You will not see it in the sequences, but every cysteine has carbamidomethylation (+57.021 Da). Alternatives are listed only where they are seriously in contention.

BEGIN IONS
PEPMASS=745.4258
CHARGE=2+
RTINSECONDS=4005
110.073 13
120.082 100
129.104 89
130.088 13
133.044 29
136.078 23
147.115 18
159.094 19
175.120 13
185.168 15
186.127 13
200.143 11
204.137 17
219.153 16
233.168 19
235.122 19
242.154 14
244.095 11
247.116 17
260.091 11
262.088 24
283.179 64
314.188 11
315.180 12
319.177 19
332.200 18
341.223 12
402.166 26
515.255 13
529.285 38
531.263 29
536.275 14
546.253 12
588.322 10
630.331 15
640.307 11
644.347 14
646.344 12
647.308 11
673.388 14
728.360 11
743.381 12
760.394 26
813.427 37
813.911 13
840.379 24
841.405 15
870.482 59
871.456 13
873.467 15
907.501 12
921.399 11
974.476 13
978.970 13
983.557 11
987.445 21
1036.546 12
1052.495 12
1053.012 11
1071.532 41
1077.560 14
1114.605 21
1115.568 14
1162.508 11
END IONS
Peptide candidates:
#1 IVQLENEIYQIK - 40%
#2 another sequence or form - 60%
Observed mass: 1488.837 Da
Ion assignments: y1-H2O (129.104) | y1-NH3 (130.088) | imm Y (136.078) | y1 (147.115) | a2 (185.168) | b3 (341.223) | y10-H2O^2 (630.331) | y7 (907.501) | y8 (1036.546)

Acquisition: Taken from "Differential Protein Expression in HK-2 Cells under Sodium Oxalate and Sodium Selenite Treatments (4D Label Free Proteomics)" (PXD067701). Taxonomy: Homo sapiens. Proteolysis: trypsin. Instrument: Q Exactive (fragmentation by HCD).